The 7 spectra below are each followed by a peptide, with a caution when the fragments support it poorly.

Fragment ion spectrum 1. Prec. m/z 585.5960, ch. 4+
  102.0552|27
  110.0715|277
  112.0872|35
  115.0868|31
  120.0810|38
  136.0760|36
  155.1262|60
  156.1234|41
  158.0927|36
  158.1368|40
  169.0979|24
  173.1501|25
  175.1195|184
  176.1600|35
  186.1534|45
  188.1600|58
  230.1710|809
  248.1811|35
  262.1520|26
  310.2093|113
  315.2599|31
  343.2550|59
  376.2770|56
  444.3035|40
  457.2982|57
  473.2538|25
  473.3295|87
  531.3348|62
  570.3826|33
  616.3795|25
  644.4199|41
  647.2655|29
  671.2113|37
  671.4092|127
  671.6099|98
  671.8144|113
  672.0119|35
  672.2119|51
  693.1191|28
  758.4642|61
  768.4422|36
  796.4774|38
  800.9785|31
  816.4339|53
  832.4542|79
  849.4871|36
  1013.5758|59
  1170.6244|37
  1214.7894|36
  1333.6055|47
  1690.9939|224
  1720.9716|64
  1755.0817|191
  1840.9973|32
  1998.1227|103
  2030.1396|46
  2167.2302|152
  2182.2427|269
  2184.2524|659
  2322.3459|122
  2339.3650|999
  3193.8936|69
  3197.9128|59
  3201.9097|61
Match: [TMT6plex]-LTSLNVK[TMT6plex]YNNDK[TMT6plex]SR
Confidence: 90%
Modified residues: a TMT 6/10/11-plex tag on the N-terminus, a TMT 6/10/11-plex tag on K7 and a TMT 6/10/11-plex tag on K12
Share of listed intensity explained: 40%
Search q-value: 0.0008
Ions assigned:
  102.0552|27 <none>
  110.0715|277 <none>
  112.0872|35 <immonium R-17>
  115.0868|31 <none>
  120.0810|38 <none>
  136.0760|36 <immonium Y>
  155.1262|60 <none>
  156.1234|41 <none>
  158.0927|36 <y1-17>
  158.1368|40 <none>
  169.0979|24 <none>
  173.1501|25 <none>
  175.1195|184 <y1>
  176.1600|35 <none>
  186.1534|45 <none>
  188.1600|58 <none>
  230.1710|809 <tag ion>
  248.1811|35 <none>
  262.1520|26 <y2>
  310.2093|113 <y3^2>
  315.2599|31 <a1>
  343.2550|59 <b1>
  376.2770|56 <none>
  444.3035|40 <b2>
  457.2982|57 <none>
  473.2538|25 <y6-17^2>
  473.3295|87 <none>
  531.3348|62 <b3>
  570.3826|33 <none>
  616.3795|25 <none>
  644.4199|41 <b4>
  647.2655|29 <none>
  671.2113|37 <none>
  671.4092|127 <none>
  671.6099|98 <none>
  671.8144|113 <none>
  672.0119|35 <none>
  672.2119|51 <none>
  693.1191|28 <none>
  758.4642|61 <b5>
  768.4422|36 <none>
  796.4774|38 <none>
  800.9785|31 <none>
  816.4339|53 <none>
  832.4542|79 <none>
  849.4871|36 <none>
  1013.5758|59 <none>
  1170.6244|37 <none>
  1214.7894|36 <b7>
  1333.6055|47 <none>
  1690.9939|224 <none>
  1720.9716|64 <b11>
  1755.0817|191 <none>
  1840.9973|32 <none>
  1998.1227|103 <none>
  2030.1396|46 <none>
  2167.2302|152 <none>
  2182.2427|269 <none>
  2184.2524|659 <none>
  2322.3459|122 <none>
  2339.3650|999 <precursor>
  3193.8936|69 <none>
  3197.9128|59 <none>
  3201.9097|61 <none>

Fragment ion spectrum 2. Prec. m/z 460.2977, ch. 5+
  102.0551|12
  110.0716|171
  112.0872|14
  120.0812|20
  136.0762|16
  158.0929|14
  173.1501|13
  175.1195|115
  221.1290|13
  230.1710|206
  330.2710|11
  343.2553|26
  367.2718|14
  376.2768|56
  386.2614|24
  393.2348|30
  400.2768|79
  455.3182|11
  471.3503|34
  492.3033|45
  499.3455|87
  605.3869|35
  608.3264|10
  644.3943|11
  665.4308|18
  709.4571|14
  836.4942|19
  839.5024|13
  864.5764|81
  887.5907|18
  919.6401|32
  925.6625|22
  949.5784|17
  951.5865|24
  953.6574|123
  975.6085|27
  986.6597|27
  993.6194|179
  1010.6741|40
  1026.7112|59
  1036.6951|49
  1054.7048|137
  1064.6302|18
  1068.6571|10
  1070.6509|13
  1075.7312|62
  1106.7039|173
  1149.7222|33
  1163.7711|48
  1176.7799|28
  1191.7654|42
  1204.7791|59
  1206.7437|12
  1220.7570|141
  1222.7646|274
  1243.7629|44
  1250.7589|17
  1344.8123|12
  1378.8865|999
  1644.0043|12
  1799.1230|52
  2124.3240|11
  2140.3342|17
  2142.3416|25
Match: [TMT6plex]-LGVPK[TMT6plex]THLEMK[TMT6plex]K[TMT6plex]
Confidence: 99%
Modified residues: a TMT 6/10/11-plex tag on the N-terminus, a TMT 6/10/11-plex tag on K5, a TMT 6/10/11-plex tag on K11 and a TMT 6/10/11-plex tag on K12
Share of listed intensity explained: 43%
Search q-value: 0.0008
Taxon: Homo sapiens
Ions assigned:
  102.0551|12 <immonium E>
  110.0716|171 <immonium H>
  112.0872|14 <none>
  120.0812|20 <none>
  136.0762|16 <none>
  158.0929|14 <none>
  173.1501|13 <none>
  175.1195|115 <none>
  221.1290|13 <none>
  230.1710|206 <tag ion>
  330.2710|11 <none>
  343.2553|26 <b1>
  367.2718|14 <y2^2>
  376.2768|56 <y1>
  386.2614|24 <none>
  393.2348|30 <none>
  400.2768|79 <b2>
  455.3182|11 <none>
  471.3503|34 <a3>
  492.3033|45 <none>
  499.3455|87 <b3>
  605.3869|35 <none>
  608.3264|10 <none>
  644.3943|11 <none>
  665.4308|18 <none>
  709.4571|14 <int K[TMT6plex]THL>
  836.4942|19 <none>
  839.5024|13 <none>
  864.5764|81 <y3>
  887.5907|18 <none>
  919.6401|32 <none>
  925.6625|22 <a5>
  949.5784|17 <none>
  951.5865|24 <none>
  953.6574|123 <b5>
  975.6085|27 <y4-18>
  986.6597|27 <none>
  993.6194|179 <y4>
  1010.6741|40 <none>
  1026.7112|59 <a6>
  1036.6951|49 <b6-18>
  1054.7048|137 <b6>
  1064.6302|18 <none>
  1068.6571|10 <none>
  1070.6509|13 <none>
  1075.7312|62 <none>
  1106.7039|173 <y5>
  1149.7222|33 <none>
  1163.7711|48 <a7>
  1176.7799|28 <none>
  1191.7654|42 <b7>
  1204.7791|59 <none>
  1206.7437|12 <none>
  1220.7570|141 <none>
  1222.7646|274 <none>
  1243.7629|44 <y6>
  1250.7589|17 <none>
  1344.8123|12 <y7>
  1378.8865|999 <none>
  1644.0043|12 <none>
  1799.1230|52 <y9>
  2124.3240|11 <none>
  2140.3342|17 <none>
  2142.3416|25 <none>

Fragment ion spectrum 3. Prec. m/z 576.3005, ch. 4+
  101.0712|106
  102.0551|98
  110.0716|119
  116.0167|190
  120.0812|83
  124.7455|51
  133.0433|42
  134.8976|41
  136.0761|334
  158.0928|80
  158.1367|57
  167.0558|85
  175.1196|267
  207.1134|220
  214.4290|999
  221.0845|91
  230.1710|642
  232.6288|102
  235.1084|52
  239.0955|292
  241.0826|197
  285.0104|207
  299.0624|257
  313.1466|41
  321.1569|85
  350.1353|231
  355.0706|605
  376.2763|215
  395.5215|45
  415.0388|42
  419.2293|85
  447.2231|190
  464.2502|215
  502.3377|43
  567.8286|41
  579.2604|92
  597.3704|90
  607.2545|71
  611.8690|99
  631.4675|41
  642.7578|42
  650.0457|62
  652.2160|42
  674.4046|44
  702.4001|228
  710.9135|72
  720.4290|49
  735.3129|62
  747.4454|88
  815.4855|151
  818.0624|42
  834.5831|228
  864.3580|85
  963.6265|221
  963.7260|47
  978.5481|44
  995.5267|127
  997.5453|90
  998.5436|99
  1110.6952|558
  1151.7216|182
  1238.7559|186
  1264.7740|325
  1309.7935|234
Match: [TMT6plex]-GC[Carbamidomethyl]C[Carbamidomethyl]QEEAQFETK[TMT6plex]K[TMT6plex]
Confidence: 99%
Modified residues: a TMT 6/10/11-plex tag on the N-terminus, carbamidomethylation on C2, carbamidomethylation on C3, a TMT 6/10/11-plex tag on K12 and a TMT 6/10/11-plex tag on K13
Share of listed intensity explained: 32%
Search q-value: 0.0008
Taxon: Homo sapiens
Ions assigned:
  101.0712|106 <immonium Q>
  102.0551|98 <immonium E>
  110.0716|119 <none>
  116.0167|190 <none>
  120.0812|83 <immonium F>
  124.7455|51 <none>
  133.0433|42 <immonium C(cam)>
  134.8976|41 <none>
  136.0761|334 <none>
  158.0928|80 <none>
  158.1367|57 <none>
  167.0558|85 <none>
  175.1196|267 <none>
  207.1134|220 <none>
  214.4290|999 <none>
  221.0845|91 <none>
  230.1710|642 <tag ion>
  232.6288|102 <none>
  235.1084|52 <none>
  239.0955|292 <none>
  241.0826|197 <none>
  285.0104|207 <none>
  299.0624|257 <none>
  313.1466|41 <none>
  321.1569|85 <none>
  350.1353|231 <none>
  355.0706|605 <none>
  376.2763|215 <y1>
  395.5215|45 <none>
  415.0388|42 <none>
  419.2293|85 <a2>
  447.2231|190 <b2>
  464.2502|215 <none>
  502.3377|43 <none>
  567.8286|41 <none>
  579.2604|92 <a3>
  597.3704|90 <none>
  607.2545|71 <b3>
  611.8690|99 <none>
  631.4675|41 <none>
  642.7578|42 <none>
  650.0457|62 <none>
  652.2160|42 <none>
  674.4046|44 <none>
  702.4001|228 <none>
  710.9135|72 <y8-18^2>
  720.4290|49 <none>
  735.3129|62 <b4>
  747.4454|88 <none>
  815.4855|151 <none>
  818.0624|42 <none>
  834.5831|228 <y3>
  864.3580|85 <b5>
  963.6265|221 <y4>
  963.7260|47 <none>
  978.5481|44 <none>
  995.5267|127 <none>
  997.5453|90 <none>
  998.5436|99 <none>
  1110.6952|558 <y5>
  1151.7216|182 <none>
  1238.7559|186 <y6>
  1264.7740|325 <none>
  1309.7935|234 <y7>

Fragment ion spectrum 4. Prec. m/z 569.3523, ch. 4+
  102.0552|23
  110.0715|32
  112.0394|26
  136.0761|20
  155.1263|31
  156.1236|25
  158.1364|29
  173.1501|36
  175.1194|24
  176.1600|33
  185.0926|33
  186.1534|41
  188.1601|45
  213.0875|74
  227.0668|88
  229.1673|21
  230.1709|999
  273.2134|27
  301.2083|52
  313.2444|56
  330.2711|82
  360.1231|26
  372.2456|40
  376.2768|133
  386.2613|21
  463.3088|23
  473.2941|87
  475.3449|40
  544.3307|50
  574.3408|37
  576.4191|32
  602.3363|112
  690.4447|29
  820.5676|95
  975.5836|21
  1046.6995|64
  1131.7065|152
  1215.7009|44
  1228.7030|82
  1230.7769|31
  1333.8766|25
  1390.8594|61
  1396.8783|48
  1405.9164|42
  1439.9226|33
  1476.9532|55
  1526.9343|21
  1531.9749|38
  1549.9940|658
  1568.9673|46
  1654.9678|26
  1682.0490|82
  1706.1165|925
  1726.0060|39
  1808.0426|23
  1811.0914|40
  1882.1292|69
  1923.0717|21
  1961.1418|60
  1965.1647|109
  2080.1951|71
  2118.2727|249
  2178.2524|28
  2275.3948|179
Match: [TMT6plex]-IK[TMT6plex]YSYDALEK[TMT6plex]K[TMT6plex]
Confidence: 60%
Could also be: [TMT6plex]-AATGK[TMT6plex]AILNGIDSINK[TMT6plex] at M+1 (10%)
Ions assigned for the first candidate:
  102.0552|23 <immonium E>
  110.0715|32 <none>
  112.0394|26 <none>
  136.0761|20 <immonium Y>
  155.1263|31 <none>
  156.1236|25 <none>
  158.1364|29 <none>
  173.1501|36 <none>
  175.1194|24 <none>
  176.1600|33 <none>
  185.0926|33 <none>
  186.1534|41 <none>
  188.1601|45 <none>
  213.0875|74 <none>
  227.0668|88 <none>
  229.1673|21 <none>
  230.1709|999 <tag ion>
  273.2134|27 <none>
  301.2083|52 <none>
  313.2444|56 <none>
  330.2711|82 <none>
  360.1231|26 <none>
  372.2456|40 <none>
  376.2768|133 <y1>
  386.2613|21 <none>
  463.3088|23 <none>
  473.2941|87 <none>
  475.3449|40 <none>
  544.3307|50 <none>
  574.3408|37 <none>
  576.4191|32 <none>
  602.3363|112 <none>
  690.4447|29 <none>
  820.5676|95 <none>
  975.5836|21 <none>
  1046.6995|64 <y5>
  1131.7065|152 <none>
  1215.7009|44 <none>
  1228.7030|82 <b6>
  1230.7769|31 <none>
  1333.8766|25 <none>
  1390.8594|61 <none>
  1396.8783|48 <none>
  1405.9164|42 <none>
  1439.9226|33 <none>
  1476.9532|55 <none>
  1526.9343|21 <none>
  1531.9749|38 <none>
  1549.9940|658 <none>
  1568.9673|46 <none>
  1654.9678|26 <none>
  1682.0490|82 <none>
  1706.1165|925 <none>
  1726.0060|39 <none>
  1808.0426|23 <none>
  1811.0914|40 <none>
  1882.1292|69 <b10-17>
  1923.0717|21 <none>
  1961.1418|60 <none>
  1965.1647|109 <none>
  2080.1951|71 <none>
  2118.2727|249 <none>
  2178.2524|28 <none>
  2275.3948|179 <none>

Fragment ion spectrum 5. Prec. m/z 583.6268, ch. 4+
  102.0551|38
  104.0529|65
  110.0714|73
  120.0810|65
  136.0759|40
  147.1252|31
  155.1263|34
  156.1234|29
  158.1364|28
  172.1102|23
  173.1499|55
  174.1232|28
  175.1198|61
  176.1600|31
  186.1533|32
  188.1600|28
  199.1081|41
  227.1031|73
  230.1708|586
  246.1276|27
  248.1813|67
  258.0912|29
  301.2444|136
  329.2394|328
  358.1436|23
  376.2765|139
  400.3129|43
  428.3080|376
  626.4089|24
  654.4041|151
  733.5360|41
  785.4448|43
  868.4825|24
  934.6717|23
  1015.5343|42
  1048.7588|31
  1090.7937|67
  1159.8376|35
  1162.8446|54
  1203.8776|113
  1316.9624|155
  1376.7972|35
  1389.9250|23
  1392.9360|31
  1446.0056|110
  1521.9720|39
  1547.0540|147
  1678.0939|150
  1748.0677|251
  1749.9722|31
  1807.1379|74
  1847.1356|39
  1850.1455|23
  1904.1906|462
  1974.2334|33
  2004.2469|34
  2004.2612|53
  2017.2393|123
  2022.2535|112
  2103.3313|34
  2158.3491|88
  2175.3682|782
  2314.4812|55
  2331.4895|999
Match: [TMT6plex]-VVPEMTEILK[TMT6plex]K[TMT6plex]K[TMT6plex]
Confidence: 99%
Modified residues: a TMT 6/10/11-plex tag on the N-terminus, a TMT 6/10/11-plex tag on K10, a TMT 6/10/11-plex tag on K11 and a TMT 6/10/11-plex tag on K12
Share of listed intensity explained: 61%
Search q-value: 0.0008
Taxon: Homo sapiens
Ions assigned:
  102.0551|38 <immonium E>
  104.0529|65 <immonium M>
  110.0714|73 <none>
  120.0810|65 <none>
  136.0759|40 <none>
  147.1252|31 <none>
  155.1263|34 <none>
  156.1234|29 <none>
  158.1364|28 <none>
  172.1102|23 <none>
  173.1499|55 <none>
  174.1232|28 <none>
  175.1198|61 <none>
  176.1600|31 <none>
  186.1533|32 <none>
  188.1600|28 <none>
  199.1081|41 <none>
  227.1031|73 <none>
  230.1708|586 <tag ion>
  246.1276|27 <none>
  248.1813|67 <none>
  258.0912|29 <none>
  301.2444|136 <a1>
  329.2394|328 <b1>
  358.1436|23 <int PEM>
  376.2765|139 <y1>
  400.3129|43 <a2>
  428.3080|376 <b2>
  626.4089|24 <a4>
  654.4041|151 <b4>
  733.5360|41 <y2>
  785.4448|43 <b5>
  868.4825|24 <b6-18>
  934.6717|23 <none>
  1015.5343|42 <b7>
  1048.7588|31 <none>
  1090.7937|67 <y3>
  1159.8376|35 <none>
  1162.8446|54 <none>
  1203.8776|113 <y4>
  1316.9624|155 <y5>
  1376.7972|35 <none>
  1389.9250|23 <none>
  1392.9360|31 <none>
  1446.0056|110 <y6>
  1521.9720|39 <none>
  1547.0540|147 <y7>
  1678.0939|150 <y8>
  1748.0677|251 <none>
  1749.9722|31 <none>
  1807.1379|74 <y9>
  1847.1356|39 <none>
  1850.1455|23 <none>
  1904.1906|462 <y10>
  1974.2334|33 <none>
  2004.2469|34 <none>
  2004.2612|53 <none>
  2017.2393|123 <none>
  2022.2535|112 <none>
  2103.3313|34 <none>
  2158.3491|88 <none>
  2175.3682|782 <none>
  2314.4812|55 <none>
  2331.4895|999 <precursor>

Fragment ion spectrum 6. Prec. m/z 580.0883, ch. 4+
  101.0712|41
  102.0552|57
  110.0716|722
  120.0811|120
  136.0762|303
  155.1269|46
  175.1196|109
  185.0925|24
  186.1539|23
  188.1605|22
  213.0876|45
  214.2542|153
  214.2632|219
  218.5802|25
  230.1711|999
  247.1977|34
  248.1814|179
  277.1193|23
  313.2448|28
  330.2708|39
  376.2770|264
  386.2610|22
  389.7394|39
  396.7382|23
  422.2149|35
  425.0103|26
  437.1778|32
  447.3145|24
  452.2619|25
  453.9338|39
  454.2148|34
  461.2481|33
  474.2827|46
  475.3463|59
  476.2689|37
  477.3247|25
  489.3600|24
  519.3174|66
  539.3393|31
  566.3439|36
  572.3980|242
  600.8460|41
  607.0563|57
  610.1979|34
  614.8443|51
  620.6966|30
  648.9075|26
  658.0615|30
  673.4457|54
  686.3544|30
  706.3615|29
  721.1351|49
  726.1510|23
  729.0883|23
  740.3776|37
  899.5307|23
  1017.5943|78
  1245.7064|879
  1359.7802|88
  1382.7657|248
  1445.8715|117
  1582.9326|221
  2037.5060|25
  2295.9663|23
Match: [TMT6plex]-MGGGK[TMT6plex]GAIDHYVTPVK[TMT6plex]
Confidence: 90%
Modified residues: a TMT 6/10/11-plex tag on the N-terminus, a TMT 6/10/11-plex tag on K5 and a TMT 6/10/11-plex tag on K16
Share of listed intensity explained: 59%
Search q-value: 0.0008
Taxon: Homo sapiens
Ions assigned:
  101.0712|41 <none>
  102.0552|57 <none>
  110.0716|722 <immonium H>
  120.0811|120 <none>
  136.0762|303 <immonium Y>
  155.1269|46 <none>
  175.1196|109 <none>
  185.0925|24 <none>
  186.1539|23 <none>
  188.1605|22 <none>
  213.0876|45 <none>
  214.2542|153 <none>
  214.2632|219 <none>
  218.5802|25 <none>
  230.1711|999 <tag ion>
  247.1977|34 <none>
  248.1814|179 <none>
  277.1193|23 <none>
  313.2448|28 <none>
  330.2708|39 <none>
  376.2770|264 <y1>
  386.2610|22 <none>
  389.7394|39 <none>
  396.7382|23 <none>
  422.2149|35 <none>
  425.0103|26 <none>
  437.1778|32 <none>
  447.3145|24 <none>
  452.2619|25 <none>
  453.9338|39 <none>
  454.2148|34 <none>
  461.2481|33 <none>
  474.2827|46 <none>
  475.3463|59 <y2>
  476.2689|37 <none>
  477.3247|25 <none>
  489.3600|24 <none>
  519.3174|66 <none>
  539.3393|31 <none>
  566.3439|36 <none>
  572.3980|242 <y3>
  600.8460|41 <none>
  607.0563|57 <none>
  610.1979|34 <none>
  614.8443|51 <b9-17^2>
  620.6966|30 <none>
  648.9075|26 <none>
  658.0615|30 <none>
  673.4457|54 <y4>
  686.3544|30 <none>
  706.3615|29 <none>
  721.1351|49 <none>
  726.1510|23 <none>
  729.0883|23 <none>
  740.3776|37 <none>
  899.5307|23 <none>
  1017.5943|78 <b7>
  1245.7064|879 <b9>
  1359.7802|88 <none>
  1382.7657|248 <b10>
  1445.8715|117 <none>
  1582.9326|221 <none>
  2037.5060|25 <none>
  2295.9663|23 <none>

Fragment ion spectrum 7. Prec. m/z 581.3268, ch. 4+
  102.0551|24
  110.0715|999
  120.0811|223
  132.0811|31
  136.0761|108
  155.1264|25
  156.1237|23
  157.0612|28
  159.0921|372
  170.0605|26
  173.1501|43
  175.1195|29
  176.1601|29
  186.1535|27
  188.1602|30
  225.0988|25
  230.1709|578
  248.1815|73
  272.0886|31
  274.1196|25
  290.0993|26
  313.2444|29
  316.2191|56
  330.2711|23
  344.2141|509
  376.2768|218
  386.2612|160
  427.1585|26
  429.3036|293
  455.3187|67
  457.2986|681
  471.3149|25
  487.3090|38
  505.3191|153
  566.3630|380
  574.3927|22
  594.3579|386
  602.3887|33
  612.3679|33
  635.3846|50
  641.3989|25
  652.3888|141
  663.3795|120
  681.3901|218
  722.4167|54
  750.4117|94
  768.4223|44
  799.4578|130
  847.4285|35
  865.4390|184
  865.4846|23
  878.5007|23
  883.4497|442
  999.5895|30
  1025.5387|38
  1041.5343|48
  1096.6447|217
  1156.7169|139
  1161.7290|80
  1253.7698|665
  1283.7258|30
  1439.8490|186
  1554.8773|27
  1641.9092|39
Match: [TMT6plex]-NIHSSDWPK[TMT6plex]FFEK[TMT6plex]
Confidence: 99%
Modified residues: a TMT 6/10/11-plex tag on the N-terminus, a TMT 6/10/11-plex tag on K9 and a TMT 6/10/11-plex tag on K13
Share of listed intensity explained: 84%
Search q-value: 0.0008
Taxon: Homo sapiens
Ions assigned:
  102.0551|24 <immonium E>
  110.0715|999 <immonium H>
  120.0811|223 <immonium F>
  132.0811|31 <none>
  136.0761|108 <none>
  155.1264|25 <none>
  156.1237|23 <none>
  157.0612|28 <none>
  159.0921|372 <immonium W>
  170.0605|26 <none>
  173.1501|43 <none>
  175.1195|29 <none>
  176.1601|29 <none>
  186.1535|27 <none>
  188.1602|30 <none>
  225.0988|25 <int HS>
  230.1709|578 <tag ion>
  248.1815|73 <none>
  272.0886|31 <int SSD-18>
  274.1196|25 <none>
  290.0993|26 <int SSD>
  313.2444|29 <none>
  316.2191|56 <a1>
  330.2711|23 <none>
  344.2141|509 <b1>
  376.2768|218 <y1>
  386.2612|160 <none>
  427.1585|26 <int HSSD>
  429.3036|293 <a2>
  455.3187|67 <int PK[TMT6plex]>
  457.2986|681 <b2>
  471.3149|25 <none>
  487.3090|38 <y2-18>
  505.3191|153 <y2>
  566.3630|380 <a3>
  574.3927|22 <none>
  594.3579|386 <b3>
  602.3887|33 <int PK[TMT6plex]F>
  612.3679|33 <none>
  635.3846|50 <none>
  641.3989|25 <int WPK[TMT6plex]>
  652.3888|141 <y3>
  663.3795|120 <b4-18>
  681.3901|218 <b4>
  722.4167|54 <none>
  750.4117|94 <b5-18>
  768.4223|44 <b5>
  799.4578|130 <y4>
  847.4285|35 <none>
  865.4390|184 <b6-18>
  865.4846|23 <none>
  878.5007|23 <int PK[TMT6plex]FFE>
  883.4497|442 <b6>
  999.5895|30 <none>
  1025.5387|38 <none>
  1041.5343|48 <none>
  1096.6447|217 <none>
  1156.7169|139 <y5>
  1161.7290|80 <none>
  1253.7698|665 <y6>
  1283.7258|30 <none>
  1439.8490|186 <y7>
  1554.8773|27 <y8>
  1641.9092|39 <y9>

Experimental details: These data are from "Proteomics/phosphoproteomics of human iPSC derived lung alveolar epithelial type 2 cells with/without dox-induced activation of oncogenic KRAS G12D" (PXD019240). The sample was taken from Homo sapiens. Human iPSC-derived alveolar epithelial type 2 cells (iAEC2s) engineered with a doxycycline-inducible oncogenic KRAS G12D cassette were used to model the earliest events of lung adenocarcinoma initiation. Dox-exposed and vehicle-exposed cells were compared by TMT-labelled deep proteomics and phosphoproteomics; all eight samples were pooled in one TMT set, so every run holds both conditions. Digestion protease: trypsin. Spectra were acquired on Q Exactive HF-X. The software merged each recognised isotope cluster into one peak at charge 1.